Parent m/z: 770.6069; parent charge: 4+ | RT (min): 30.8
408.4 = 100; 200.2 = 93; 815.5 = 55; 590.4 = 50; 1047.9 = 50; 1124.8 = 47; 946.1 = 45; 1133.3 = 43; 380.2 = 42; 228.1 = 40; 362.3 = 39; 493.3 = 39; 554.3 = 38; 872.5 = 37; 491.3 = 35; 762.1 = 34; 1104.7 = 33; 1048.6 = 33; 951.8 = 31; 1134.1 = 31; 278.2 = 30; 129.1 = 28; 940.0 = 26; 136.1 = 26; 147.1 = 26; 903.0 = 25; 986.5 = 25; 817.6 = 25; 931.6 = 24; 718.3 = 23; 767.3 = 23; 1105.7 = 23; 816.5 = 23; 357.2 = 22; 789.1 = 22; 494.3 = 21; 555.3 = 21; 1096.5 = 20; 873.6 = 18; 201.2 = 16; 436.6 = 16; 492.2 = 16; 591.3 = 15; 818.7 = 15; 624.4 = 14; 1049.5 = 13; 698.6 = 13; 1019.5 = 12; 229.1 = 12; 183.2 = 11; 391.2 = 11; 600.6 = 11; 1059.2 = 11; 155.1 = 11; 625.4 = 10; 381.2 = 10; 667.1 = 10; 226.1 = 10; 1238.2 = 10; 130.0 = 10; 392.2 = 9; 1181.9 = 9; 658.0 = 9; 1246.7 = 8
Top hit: NLEFYHEDVRKSDVECENGPQVESQK
Confidence: near certain
Elemental formula: C130H199N37O48S; Monoisotopic mass: 3078.3989 Da; Intensity explained: 53%; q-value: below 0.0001; Neutral mass: 3078.398 Da; Order taken from the database: N1-L2, F4-D13, V14-E15, C16-E17, S24-Q25
Peak annotations:
y_1-H2O	129.1
imm Y	136.1
y_1	147.1
a_2	200.2
b_2	228.1
b_3	357.2
y_3	362.3
y_7²⁺	408.4
y_4	491.3
y_5	590.4
y_5 isotope	591.3
y_6	718.3
y_7	815.5
y_7 isotope	816.5
b_13²⁺	817.6
y_8	872.5
y_8 isotope	873.6
b_15²⁺	931.6
y_24³⁺	951.8
y_9	986.5
b_17²⁺	1047.9
b_18²⁺	1104.7
b_19²⁺	1133.3
b_20²⁺	1181.9

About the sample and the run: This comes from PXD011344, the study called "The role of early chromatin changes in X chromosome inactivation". The sample was taken from Mus musculus. The sample: strain: TX1072 female embryonic stem cell line or derived clone; material: embryonic stem cell nuclear extract; extract: anti-FLAG immunoprecipitation, on-bead digest. Protein cleavage by trypsin. Data were collected with HCD fragmentation on Orbitrap Fusion. Fragment masses are of low resolution, good to about 0.5 m/z.